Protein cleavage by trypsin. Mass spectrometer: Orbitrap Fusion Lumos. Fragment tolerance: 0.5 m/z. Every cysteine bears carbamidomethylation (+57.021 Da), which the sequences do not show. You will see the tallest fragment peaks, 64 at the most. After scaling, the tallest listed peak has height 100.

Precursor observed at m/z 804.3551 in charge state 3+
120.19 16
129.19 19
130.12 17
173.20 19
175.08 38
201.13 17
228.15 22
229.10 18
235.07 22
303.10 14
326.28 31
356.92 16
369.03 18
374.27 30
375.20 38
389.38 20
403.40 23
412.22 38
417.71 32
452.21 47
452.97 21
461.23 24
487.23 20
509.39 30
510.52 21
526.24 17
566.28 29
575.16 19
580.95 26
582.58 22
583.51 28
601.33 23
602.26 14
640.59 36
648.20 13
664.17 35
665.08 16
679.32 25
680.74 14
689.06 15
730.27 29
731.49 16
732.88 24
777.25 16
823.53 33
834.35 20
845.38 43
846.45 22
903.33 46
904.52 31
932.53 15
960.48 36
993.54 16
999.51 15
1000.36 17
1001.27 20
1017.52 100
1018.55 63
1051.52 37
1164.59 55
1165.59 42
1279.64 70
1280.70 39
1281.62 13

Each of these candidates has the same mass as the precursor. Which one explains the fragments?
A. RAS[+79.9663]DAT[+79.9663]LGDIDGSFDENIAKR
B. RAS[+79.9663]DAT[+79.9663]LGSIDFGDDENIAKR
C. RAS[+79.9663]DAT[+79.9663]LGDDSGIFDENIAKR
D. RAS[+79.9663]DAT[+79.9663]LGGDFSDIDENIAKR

The peptide is RAS[+79.9663]DAT[+79.9663]LGSIDFGDDENIAKR (B). Matched b and y ions by option: 11 for A, 19 for B, 11 for C and 11 for D.

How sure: near certain
Fragment assignments: y9+ (1017.52), y11+ (1279.64), y9+ isotope (1018.55), y10+ (1164.59), y7+ (845.38), y10+ isotope (1165.59), y11+ isotope (1280.70), b4-H3PO4+ (412.22), y1+ (175.08), y8+ (960.48), y11++ (640.59), b6-H3PO4+ (664.17), b8-H3PO4++ (417.71), y3+ (374.27), y9++ (509.39), b9-H3PO4++ (461.23), y5+ (601.33), y7+ isotope (846.45), b2+ (228.15), b9-H2O+ (1001.27), y4+ (487.23), b7-H3PO4++ (389.38), b8-H3PO4+ (834.35), b11-H3PO4++ (575.16), a1+ (129.19), b7-H3PO4+ (777.25), b6-H3PO4+ isotope (665.08), Imm-F (120.19), y9-H2O+ (999.51), y2+ (303.10)